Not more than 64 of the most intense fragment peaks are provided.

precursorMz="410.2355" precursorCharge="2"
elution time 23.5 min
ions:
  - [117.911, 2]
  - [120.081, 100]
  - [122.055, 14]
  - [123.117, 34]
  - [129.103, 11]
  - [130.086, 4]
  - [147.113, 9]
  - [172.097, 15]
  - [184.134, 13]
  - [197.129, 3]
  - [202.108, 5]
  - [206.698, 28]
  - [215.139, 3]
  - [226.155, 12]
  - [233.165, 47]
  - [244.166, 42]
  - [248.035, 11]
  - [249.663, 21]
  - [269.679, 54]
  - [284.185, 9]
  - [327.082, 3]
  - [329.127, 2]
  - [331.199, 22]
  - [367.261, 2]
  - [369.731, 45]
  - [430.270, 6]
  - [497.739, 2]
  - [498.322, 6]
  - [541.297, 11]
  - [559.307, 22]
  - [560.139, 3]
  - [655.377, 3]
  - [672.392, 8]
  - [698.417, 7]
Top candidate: FIEVSPK
Conf.: almost certain, 99%
Share of listed intensity explained: 51%
Marked peaks: 147.113: y1; 244.166: y2; 331.199: y3; 430.270: y4; 559.307: y5; 672.392: y6; 129.103: y1-H2O; 130.086: y1-NH3; 226.155: y2-H2O; 541.297: y5-H2O; 655.377: y6-NH3; 233.165: a2; 120.081: imm(F)

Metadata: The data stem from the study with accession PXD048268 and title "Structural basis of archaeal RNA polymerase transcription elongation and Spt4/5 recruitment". This sample is of Pyrococcus furiosus origin. Sample details: material: His-tag affinity eluate from cell lysate; genotype: His-tagged rpoD (RNA polymerase subunit D); treatment: pulldown bait: His-tagged RNA polymerase; time: 12 hours growth; medium: half-strength SME with yeast extract, peptone, pyruvate; setting: 95 °C, anaerobic. The peptides result from digestion with trypsin. Analysis was carried out on Q Exactive HF.